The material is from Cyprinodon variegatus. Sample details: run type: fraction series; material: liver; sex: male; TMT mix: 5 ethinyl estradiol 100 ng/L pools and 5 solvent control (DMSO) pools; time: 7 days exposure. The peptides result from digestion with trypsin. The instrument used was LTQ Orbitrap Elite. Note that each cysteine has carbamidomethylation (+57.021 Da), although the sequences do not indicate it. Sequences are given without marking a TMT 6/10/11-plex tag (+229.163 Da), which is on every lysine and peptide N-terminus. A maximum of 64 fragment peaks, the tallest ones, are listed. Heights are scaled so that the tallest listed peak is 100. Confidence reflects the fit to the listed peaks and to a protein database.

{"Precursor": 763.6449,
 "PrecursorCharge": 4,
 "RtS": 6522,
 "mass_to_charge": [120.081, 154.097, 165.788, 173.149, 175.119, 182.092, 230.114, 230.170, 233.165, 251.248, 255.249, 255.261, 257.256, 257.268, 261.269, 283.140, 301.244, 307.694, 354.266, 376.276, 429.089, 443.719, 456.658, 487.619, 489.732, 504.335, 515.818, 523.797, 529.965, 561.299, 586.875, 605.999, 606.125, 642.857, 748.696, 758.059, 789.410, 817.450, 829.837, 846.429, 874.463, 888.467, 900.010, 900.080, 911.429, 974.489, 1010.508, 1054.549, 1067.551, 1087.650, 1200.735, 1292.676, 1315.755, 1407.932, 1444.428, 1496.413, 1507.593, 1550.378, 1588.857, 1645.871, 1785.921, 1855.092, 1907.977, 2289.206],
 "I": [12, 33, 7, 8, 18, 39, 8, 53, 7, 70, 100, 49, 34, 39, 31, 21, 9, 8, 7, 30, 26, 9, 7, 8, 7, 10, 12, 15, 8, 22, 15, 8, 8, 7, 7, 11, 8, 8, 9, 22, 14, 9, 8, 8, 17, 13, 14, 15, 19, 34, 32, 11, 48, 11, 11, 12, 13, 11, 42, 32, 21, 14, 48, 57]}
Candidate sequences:
- VDKGTAGLN[Deamidated]GTDGETTTQGLDGLSER	probable
Modified residues: deamidation on N9 | Chemical formula: C120[13C]8H213N33[15N]2O50 | Error: +3.1 ppm | Share of listed intensity explained: 27% | Cleavages seen: 11 of 25 | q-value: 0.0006 | Neutral mass: 3050.550 Da | Residues the ladder does not order: V1-A6, G10-D12, E14-T17, L20-D21, G22-E25
Peak identities:
175.119 y1
561.299 y5
789.410 y7
846.429 y8
974.489 y9
515.818 b6++
1087.650 b7
1200.735 b8
1315.755 b9
1588.857 b12
1645.871 b13
301.244 a1
230.114 internal GTA
230.170 tag ion